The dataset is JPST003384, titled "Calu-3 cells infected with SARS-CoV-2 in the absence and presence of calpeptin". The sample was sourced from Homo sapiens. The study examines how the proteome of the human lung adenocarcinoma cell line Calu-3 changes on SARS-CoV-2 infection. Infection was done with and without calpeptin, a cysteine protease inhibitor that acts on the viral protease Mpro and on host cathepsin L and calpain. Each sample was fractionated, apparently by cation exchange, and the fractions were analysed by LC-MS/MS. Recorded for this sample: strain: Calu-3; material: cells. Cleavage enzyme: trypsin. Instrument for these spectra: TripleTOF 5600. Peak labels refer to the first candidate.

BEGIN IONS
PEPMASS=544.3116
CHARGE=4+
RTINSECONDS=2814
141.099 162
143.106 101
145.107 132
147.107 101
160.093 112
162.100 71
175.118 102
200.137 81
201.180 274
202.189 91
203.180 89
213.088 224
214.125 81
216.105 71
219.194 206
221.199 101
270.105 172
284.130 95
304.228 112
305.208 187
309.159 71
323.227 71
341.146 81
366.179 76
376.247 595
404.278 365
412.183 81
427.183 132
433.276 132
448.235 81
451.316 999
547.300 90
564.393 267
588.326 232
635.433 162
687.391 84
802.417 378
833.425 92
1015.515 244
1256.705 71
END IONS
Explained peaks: y(1) +K[+304.2054] 451.316, y(2) +L 564.393, y(3) +A 635.433, b(1) +[+304.2054]-A 376.247, b(3) +PD 588.326, b(4) +V 687.391, b(5) +D 802.417, y(10)-17 1256.705, internal-GPD 270.105, tag ion 305.208
ID: [+304.2054]-APDVDVNIAGPDAALK[+304.2054], probability 0.90
Precursor mass error: -1.4 ppm
Bonds covered: 7 of 15
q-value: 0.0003
Neutral mass: 2173.217 Da
Order taken from the database: P2-D3, V6-A13